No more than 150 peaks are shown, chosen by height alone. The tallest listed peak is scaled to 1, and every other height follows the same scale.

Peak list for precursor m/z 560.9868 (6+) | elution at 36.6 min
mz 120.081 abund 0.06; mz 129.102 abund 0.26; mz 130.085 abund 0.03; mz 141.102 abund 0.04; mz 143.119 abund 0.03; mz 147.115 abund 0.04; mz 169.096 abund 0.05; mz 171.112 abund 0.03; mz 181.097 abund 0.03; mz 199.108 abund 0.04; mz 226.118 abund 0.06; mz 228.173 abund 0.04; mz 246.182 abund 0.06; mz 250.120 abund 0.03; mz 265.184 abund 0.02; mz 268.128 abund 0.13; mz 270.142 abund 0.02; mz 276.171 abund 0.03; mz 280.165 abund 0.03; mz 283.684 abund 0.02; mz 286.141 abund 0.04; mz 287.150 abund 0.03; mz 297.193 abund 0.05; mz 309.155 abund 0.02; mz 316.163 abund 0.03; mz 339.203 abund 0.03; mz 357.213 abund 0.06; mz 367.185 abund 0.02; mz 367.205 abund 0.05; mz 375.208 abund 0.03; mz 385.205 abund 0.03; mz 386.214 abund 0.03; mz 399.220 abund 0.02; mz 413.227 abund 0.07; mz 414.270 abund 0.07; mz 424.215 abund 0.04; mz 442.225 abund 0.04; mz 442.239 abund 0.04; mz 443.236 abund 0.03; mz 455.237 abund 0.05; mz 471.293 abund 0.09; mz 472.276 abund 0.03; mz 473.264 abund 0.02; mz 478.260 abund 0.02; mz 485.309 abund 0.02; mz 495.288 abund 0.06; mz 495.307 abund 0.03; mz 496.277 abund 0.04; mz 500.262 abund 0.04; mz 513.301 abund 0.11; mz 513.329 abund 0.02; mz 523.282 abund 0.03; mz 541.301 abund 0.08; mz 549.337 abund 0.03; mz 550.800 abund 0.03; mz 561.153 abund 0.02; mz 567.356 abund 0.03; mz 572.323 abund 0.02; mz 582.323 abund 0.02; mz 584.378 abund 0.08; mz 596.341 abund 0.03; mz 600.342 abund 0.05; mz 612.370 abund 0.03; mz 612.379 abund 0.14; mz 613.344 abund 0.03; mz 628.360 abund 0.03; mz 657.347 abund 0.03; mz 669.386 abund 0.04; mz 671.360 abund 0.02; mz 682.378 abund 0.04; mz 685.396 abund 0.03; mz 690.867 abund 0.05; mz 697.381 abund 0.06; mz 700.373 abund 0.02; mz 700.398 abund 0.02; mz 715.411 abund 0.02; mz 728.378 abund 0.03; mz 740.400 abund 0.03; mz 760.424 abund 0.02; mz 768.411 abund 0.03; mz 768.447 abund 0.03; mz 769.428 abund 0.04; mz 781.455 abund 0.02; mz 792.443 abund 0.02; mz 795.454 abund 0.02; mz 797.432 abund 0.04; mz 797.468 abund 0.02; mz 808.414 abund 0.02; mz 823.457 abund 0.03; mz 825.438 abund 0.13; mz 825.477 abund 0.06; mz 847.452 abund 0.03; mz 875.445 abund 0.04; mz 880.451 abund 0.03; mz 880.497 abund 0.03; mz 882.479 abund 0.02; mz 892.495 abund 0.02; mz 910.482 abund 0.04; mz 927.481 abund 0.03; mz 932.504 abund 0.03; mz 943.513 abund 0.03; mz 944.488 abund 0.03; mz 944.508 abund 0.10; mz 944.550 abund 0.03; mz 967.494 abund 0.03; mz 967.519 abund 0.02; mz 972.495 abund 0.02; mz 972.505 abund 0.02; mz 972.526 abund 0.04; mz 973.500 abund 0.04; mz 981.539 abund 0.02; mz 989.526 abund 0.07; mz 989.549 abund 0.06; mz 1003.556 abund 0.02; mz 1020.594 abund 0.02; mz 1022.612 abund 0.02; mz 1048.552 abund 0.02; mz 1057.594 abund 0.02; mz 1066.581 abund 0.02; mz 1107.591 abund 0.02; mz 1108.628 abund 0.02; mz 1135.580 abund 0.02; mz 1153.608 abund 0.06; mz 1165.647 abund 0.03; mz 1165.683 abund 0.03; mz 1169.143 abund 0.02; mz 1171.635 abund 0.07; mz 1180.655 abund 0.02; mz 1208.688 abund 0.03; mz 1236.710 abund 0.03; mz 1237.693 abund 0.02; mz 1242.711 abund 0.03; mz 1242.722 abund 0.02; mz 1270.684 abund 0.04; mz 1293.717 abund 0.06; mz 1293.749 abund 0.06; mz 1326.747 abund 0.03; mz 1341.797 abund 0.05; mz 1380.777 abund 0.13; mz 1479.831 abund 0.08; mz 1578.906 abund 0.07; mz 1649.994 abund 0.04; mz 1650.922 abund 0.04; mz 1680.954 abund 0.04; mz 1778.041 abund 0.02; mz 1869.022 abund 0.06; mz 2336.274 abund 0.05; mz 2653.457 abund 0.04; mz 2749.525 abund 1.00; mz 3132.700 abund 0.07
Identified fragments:
m/z 147.115: y1
m/z 246.182: y2
m/z 414.270: y4
m/z 471.293: y5
m/z 600.342: y6
m/z 768.411: y8
m/z 1165.683: y11
m/z 1236.710: y12
m/z 1293.717: y13
m/z 1380.777: y14
m/z 1479.831: y15
m/z 1578.906: y16
m/z 825.477: y17++
m/z 1778.041: y18
m/z 1326.747: y26++
m/z 2749.525: y27
m/z 228.173: b2
m/z 513.301: b5
m/z 612.370: b6
m/z 1237.693: b12
m/z 792.443: b15++
m/z 129.102: y1-H2O
m/z 130.085: y1-NH3
m/z 582.323: y6-H2O
m/z 1020.594: y10-NH3
m/z 682.378: y14-NH3++
m/z 781.455: y16-NH3++
m/z 880.497: y18-H2O++
m/z 1208.688: y24-H2O++
m/z 495.288: b5-H2O
m/z 496.277: b5-NH3
m/z 485.309: a5
m/z 584.378: a6
m/z 1680.954: p++
m/z 226.118: PGA internal
m/z 268.128: PTS-H2O internal
m/z 286.141: PTS internal
m/z 357.213: AVVS internal
m/z 413.227: GAQR internal
m/z 495.307: QRLP internal
m/z 120.081: imm. F
Proposed sequence: VKPTSVPAFRPGAQFKAVVSGAQRLPAEGPAVK
P(correct): 0.99
Chemical formula: C153H250N44O41
Calculated mass: 3359.8830 Da
Explained intensity: 45%
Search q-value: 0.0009
Protein match: DNA-binding protein HupB (hupB, P9WMK7)
Observed mass: 3359.877 Da

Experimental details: Digested with trypsin. The experiment used TripleTOF 5600 as its mass spectrometer.